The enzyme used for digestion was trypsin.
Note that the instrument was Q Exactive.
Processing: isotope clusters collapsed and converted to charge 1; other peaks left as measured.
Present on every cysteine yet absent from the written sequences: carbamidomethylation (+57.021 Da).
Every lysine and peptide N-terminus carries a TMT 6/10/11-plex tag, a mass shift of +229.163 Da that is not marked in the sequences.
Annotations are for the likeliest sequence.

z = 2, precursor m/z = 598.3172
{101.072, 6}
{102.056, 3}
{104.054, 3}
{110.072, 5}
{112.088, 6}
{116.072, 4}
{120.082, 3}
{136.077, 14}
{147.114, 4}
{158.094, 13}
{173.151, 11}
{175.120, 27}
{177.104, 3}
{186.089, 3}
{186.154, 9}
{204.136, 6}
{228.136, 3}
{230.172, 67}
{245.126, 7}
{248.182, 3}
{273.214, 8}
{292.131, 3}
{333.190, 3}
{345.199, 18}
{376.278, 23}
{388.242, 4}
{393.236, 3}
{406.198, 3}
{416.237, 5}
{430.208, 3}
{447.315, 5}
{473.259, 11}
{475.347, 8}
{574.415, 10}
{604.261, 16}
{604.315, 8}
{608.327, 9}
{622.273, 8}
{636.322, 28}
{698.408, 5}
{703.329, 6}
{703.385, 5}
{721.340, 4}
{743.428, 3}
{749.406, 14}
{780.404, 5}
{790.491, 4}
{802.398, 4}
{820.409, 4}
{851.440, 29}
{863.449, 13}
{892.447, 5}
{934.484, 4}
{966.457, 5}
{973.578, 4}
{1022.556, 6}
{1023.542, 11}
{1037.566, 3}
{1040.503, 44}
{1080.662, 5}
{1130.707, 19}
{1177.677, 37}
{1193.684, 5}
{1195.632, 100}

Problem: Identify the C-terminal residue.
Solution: R, that is, arginine.

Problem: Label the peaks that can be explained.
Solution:
- parent, 1195.632
- whole tag, 230.172
- y8, 851.440
- b4, 636.322
- y1, 175.120
- b1, 345.199
- b5, 749.406
- imm Y, 136.077
- y1-NH3, 158.094
- b6, 863.449
- b3, 473.259
- a4, 608.327
- y2-NH3, 245.126
- imm R-NH3, 112.088
- y7, 780.404
- b2, 416.237
- b7, 934.484
- a2, 388.242
- y4-NH3, 430.208
- y3, 333.190
- internal AGY, 292.131

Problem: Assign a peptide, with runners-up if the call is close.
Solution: DAGYLNASR - 99%